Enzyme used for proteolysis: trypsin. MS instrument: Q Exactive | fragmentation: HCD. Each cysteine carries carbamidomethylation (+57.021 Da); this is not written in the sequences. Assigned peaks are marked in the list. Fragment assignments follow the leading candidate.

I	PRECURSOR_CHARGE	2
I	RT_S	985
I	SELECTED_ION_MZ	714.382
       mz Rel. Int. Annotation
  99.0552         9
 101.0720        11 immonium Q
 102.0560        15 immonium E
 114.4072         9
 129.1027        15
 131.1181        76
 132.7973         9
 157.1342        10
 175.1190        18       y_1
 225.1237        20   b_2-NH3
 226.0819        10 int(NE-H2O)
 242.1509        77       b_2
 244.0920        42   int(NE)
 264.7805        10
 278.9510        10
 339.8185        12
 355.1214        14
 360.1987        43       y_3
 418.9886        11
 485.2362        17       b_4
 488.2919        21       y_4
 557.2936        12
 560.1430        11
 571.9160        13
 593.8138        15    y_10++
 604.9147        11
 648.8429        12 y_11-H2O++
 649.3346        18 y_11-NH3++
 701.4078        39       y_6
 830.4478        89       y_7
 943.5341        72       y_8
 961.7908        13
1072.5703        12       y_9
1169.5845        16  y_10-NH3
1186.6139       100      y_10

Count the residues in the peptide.
Peptide length = 12 residues.

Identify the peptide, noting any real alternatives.
1. LQNEIENVKGQR	0.99

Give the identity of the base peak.
Peak at m/z 1186.6139, assigned y_10: the last 10 residues (NEIENVKGQR), charge 1+.

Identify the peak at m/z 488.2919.
m/z: 488.2919 | Ion: y_4 | Description: the last 4 residues (KGQR), charge 1+